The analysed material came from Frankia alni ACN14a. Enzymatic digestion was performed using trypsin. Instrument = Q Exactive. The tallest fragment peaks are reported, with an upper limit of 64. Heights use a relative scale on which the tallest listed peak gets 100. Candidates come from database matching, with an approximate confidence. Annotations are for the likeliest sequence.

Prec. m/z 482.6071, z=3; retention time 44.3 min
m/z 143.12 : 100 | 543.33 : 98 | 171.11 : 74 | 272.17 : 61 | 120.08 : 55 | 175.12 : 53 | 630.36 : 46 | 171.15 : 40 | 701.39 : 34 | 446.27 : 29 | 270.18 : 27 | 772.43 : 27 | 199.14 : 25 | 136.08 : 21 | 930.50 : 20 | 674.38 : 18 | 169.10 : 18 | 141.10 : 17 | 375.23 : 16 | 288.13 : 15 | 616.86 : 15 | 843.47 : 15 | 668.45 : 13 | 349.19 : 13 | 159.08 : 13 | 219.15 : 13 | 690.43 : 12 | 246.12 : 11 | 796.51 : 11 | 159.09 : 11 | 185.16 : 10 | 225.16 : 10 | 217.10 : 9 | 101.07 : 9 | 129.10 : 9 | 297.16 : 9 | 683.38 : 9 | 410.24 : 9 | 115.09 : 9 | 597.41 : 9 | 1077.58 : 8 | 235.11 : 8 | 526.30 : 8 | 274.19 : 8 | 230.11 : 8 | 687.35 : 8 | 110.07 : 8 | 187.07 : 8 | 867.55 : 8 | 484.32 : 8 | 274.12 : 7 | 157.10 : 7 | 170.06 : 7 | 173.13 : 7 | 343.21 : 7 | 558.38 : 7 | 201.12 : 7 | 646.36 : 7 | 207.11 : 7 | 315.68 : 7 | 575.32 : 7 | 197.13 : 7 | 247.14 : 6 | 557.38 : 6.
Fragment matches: 175.12 y1, 274.19 y2, 375.23 y3, 446.27 y4, 543.33 y5, 272.17 y5^2, 630.36 y6, 315.68 y6^2, 701.39 y7, 772.43 y8, 843.47 y9, 930.50 y10, 1077.58 y11, 171.11 b2, 270.18 b3, 526.30 y5-NH3, 683.38 y7-H2O, 143.12 a2, 141.10 internal PA-CO, 159.08 internal SA, 169.10 internal PA, 171.15 internal VV-CO, 173.13 internal TV-CO, 199.14 internal VV, 201.12 internal TV, 207.11 internal FS-CO, 217.10 internal FS-H2O, 219.15 internal VF-CO, 230.11 internal SAA, 235.11 internal FS, 247.14 internal VF, 120.08 Imm-F
Top hit: AVVVFSAAASPATVR
Assignment confidence: secure, 99%
Molecular formula: C65H108N18O19
Calculated mass: 1444.8038 Da
Mass error: -3.0 ppm
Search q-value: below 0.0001
Species: Frankia alni
Measured neutral mass: 1444.799 Da